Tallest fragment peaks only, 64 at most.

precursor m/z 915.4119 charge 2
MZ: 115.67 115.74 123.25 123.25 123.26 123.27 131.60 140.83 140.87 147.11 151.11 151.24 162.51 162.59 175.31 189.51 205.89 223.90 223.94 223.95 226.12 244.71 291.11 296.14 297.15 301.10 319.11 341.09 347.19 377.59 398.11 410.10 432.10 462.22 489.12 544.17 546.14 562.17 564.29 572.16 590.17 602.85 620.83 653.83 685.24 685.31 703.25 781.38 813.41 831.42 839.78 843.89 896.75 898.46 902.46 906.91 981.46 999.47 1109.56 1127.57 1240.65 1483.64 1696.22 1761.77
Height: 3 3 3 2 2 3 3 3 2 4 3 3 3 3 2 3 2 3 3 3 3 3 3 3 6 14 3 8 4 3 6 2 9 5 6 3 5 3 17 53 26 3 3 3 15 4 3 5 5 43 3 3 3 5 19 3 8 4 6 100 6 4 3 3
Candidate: [Gln->pyro-Glu]-QC[Carbamidomethyl]C[Carbamidomethyl]GTLPQAPSGKDAEK 99%
Chemical formula: C74H120N22O28S2 | Monoisotopic mass: 1828.8084 Da | Error: +0.5 ppm | Explained intensity: 72% | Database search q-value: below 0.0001 | Protein's organism: Homo sapiens | Observed mass: 1828.809 Da
Peak assignments: 147.11 [y1], 226.12 [internal-PQ], 297.15 [internal-PQA], 301.10 [internal-C[Carbamidomethyl]GT-H2O], 319.11 [internal-C[Carbamidomethyl]GT], 347.19 [y3], 432.10 [b3], 462.22 [y4], 489.12 [b4], 562.17 [a5], 564.29 [y11^2], 572.16 [b5-H2O], 590.17 [b5], 620.83 [y12^2], 685.24 [b6-H2O], 703.25 [b6], 813.41 [y8-H2O], 831.42 [y8], 902.46 [y9], 1109.56 [y11-H2O], 1127.57 [y11], 1240.65 [y12], 1483.64 [b14]

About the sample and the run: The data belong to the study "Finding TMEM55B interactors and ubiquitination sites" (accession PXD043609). The sample comes from Homo sapiens. Conditions of this sample: strain: U2OS; material: cells; genotype: overexpression of TMEM55B-GFP; extract: GFP immunoprecipitation, gel bands. Cleaved with trypsin. MS/MS on Orbitrap Fusion Lumos, fragmentation by HCD.